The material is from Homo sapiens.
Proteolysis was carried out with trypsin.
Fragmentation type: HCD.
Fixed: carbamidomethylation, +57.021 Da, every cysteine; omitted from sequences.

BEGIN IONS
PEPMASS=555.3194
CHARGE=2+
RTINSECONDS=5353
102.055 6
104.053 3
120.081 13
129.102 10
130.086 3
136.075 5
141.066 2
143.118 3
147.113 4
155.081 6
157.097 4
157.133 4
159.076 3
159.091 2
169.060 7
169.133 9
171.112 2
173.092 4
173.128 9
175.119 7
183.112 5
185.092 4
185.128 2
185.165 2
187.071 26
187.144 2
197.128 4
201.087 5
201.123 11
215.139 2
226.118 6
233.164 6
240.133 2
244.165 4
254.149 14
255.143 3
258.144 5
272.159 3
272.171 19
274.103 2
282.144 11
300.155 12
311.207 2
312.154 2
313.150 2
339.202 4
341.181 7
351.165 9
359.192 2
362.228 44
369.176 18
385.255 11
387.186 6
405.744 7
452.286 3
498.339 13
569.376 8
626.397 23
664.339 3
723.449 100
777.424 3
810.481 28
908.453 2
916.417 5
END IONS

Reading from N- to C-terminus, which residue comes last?
R (arginine).

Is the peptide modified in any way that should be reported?
No modification to report.

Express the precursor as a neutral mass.
1108.624 Da, i.e. (m/z − 1.00728) × 2.

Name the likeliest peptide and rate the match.
1. EGLSPGALLPR (confidence 99%)

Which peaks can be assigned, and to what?
ion	m/z
y1	175.12
y2	272.17
y3	385.26
y4	498.34
y5	569.38
y6	626.40
y7	723.45
y7++	362.23
y8	810.48
y8++	405.74
b2	187.07
b3	300.16
b4	387.19
y2-NH3	255.14
b2-H2O	169.06
b3-H2O	282.14
b4-H2O	369.18
a1	102.06
a2	159.08
a3	272.16
a4	359.19
internal-GL-CO	143.12
internal-PG	155.08
internal-SP-CO	157.10
internal-AL-CO	157.13
internal-GL	171.11
internal-LS-CO	173.13
internal-LS-H2O	183.11
internal-SP	185.09
internal-AL	185.13
internal-LS	201.12
internal-PGA	226.12
internal-GLS-H2O	240.13
internal-GLS	258.14
internal-SPGA	313.15
internal-PGAL	339.20
internal-PGALL	452.29

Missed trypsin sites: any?
Count: 0.

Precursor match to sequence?
Expected m/z 555.3193; deviation +0.2 ppm.

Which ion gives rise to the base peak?
The m/z 723.449 peak is y7, meaning the last 7 residues (PGALLPR), charge 1+.

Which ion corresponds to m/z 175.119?
That's y1 at m/z 175.119, in other words the last residue (R), charge 1+.